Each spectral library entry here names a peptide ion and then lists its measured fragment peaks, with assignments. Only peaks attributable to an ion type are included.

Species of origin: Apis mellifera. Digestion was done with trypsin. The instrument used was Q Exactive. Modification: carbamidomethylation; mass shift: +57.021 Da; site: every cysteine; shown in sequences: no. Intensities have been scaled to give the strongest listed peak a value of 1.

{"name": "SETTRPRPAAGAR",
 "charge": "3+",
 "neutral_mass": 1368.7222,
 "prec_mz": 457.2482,
 "mz": [112.09, 115.09, 143.08, 158.09, 169.10, 175.12, 189.09, 217.08, 254.16, 374.21, 414.72, 445.25, 467.77, 542.30, 598.31, 778.43, 795.46, 1035.58, 1124.57, 1136.63, 1153.65, 1265.66, 1369.72],
 "i": [0.03, 0.07, 0.02, 0.04, 0.02, 0.11, 0.14, 0.07, 0.01, 0.03, 0.04, 0.03, 0.04, 0.13, 0.01, 0.05, 0.15, 0.12, 0.06, 0.40, 0.09, 0.09, 1.00],
 "assignment": ["immonium R-NH3", "int AA-CO", "int AA", "y1-NH3", "int PA", "y1", "a2", "b2", "int RP", "y4", "b7²⁺", "y5", "y9-NH3²⁺", "y6", "b12²⁺", "y8-NH3", "y8", "y10-NH3", "b11", "y11-NH3", "y11", "y12-NH3", "parent"]}
Posterior probability: 0.99

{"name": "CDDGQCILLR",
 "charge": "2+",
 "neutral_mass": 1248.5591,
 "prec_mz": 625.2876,
 "mz": [133.04, 175.12, 276.06, 288.20, 391.09, 401.29, 514.37, 674.40, 859.48, 974.51, 1089.53],
 "i": [0.38, 0.93, 0.41, 0.31, 0.20, 0.53, 0.26, 0.75, 1.00, 0.91, 0.37],
 "assignment": ["a1", "y1", "b2", "y2", "b3", "y3", "y4", "y5", "y7", "y8", "y9"]}
Posterior probability: 0.99

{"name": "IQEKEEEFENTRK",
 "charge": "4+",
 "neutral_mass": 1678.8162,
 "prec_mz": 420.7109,
 "mz": [120.08, 129.10, 130.09, 147.11, 303.21, 315.17, 404.26, 517.24, 518.30, 629.34, 630.32, 647.35, 794.41, 923.46, 1052.49],
 "i": [1.00, 0.65, 0.17, 0.22, 0.26, 0.04, 0.16, 0.05, 0.54, 0.12, 0.23, 0.50, 0.21, 0.05, 0.05],
 "assignment": ["immonium F", "y1-H2O", "y1-NH3", "y1", "y2", "y5-H2O²⁺", "y3", "b8²⁺", "y4", "y5-H2O", "y5-NH3", "y5", "y6", "y7", "y8"]}
Posterior probability: 0.99

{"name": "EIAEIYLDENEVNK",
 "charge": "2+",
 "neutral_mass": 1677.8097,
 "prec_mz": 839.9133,
 "mz": [129.10, 136.07, 147.11, 215.14, 225.12, 243.13, 261.16, 296.16, 314.17, 325.15, 343.16, 360.23, 425.20, 443.22, 847.37, 960.45, 1123.51, 1236.62],
 "i": [0.33, 0.33, 0.17, 1.00, 0.48, 0.44, 0.20, 0.46, 0.48, 0.21, 0.17, 0.09, 0.13, 0.22, 0.44, 0.26, 0.73, 0.83],
 "assignment": ["y1-H2O", "immonium Y", "y1", "a2", "b2-H2O", "b2", "y2", "b3-H2O", "b3", "int NEV-H2O", "int NEV", "y3", "b4-H2O", "b4", "y7", "y8", "y9", "y10"]}
Posterior probability: 0.99

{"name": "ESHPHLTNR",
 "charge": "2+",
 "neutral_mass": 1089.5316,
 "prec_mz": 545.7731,
 "mz": [110.07, 175.12, 197.13, 207.12, 215.14, 225.10, 235.12, 272.13, 336.13, 348.20, 369.21, 390.21, 503.29, 563.29, 570.24, 640.35, 719.39, 720.38, 737.40, 856.45, 1090.54],
 "i": [0.39, 0.13, 0.02, 0.02, 0.03, 0.03, 0.15, 0.02, 0.16, 0.03, 0.08, 0.05, 0.15, 0.02, 0.02, 0.25, 0.03, 0.09, 1.00, 0.06, 0.12],
 "assignment": ["immonium H", "y1", "int LT-H2O", "int HP-CO", "int LT", "int SH", "int HP", "y2-NH3", "b3-H2O", "int PHL", "y6²⁺", "y3", "y4", "int PHLTN", "b5-H2O", "y5", "y6-H2O", "y6-NH3", "y6", "y7-H2O", "parent"]}
Posterior probability: 0.99

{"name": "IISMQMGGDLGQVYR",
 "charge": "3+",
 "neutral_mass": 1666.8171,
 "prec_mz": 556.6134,
 "mz": [136.08, 158.09, 175.12, 191.08, 199.18, 201.12, 219.08, 227.17, 230.08, 260.11, 296.20, 314.21, 321.16, 338.18, 347.14, 361.12, 437.25, 460.22, 548.28, 565.31, 573.30, 605.31, 622.33, 735.41, 850.44, 907.47, 964.48, 1095.53],
 "i": [0.10, 0.05, 0.30, 0.09, 0.93, 0.06, 0.08, 0.24, 0.08, 0.07, 0.08, 0.09, 0.09, 0.17, 0.13, 0.06, 0.26, 0.05, 0.06, 0.19, 0.06, 0.10, 1.00, 0.32, 0.07, 0.08, 0.36, 0.09],
 "assignment": ["immonium Y", "y1-NH3", "y1", "int SM-CO", "a2", "int IS", "int SM", "b2", "int GGD", "int MQ", "b3-H2O", "b3", "y2-NH3", "y2", "int SMQ", "int MGGD", "y3", "int ISMQ", "y4-NH3", "y4", "b5", "y5-NH3", "y5", "y6", "y7", "y8", "y9", "y10"]}
Posterior probability: 0.99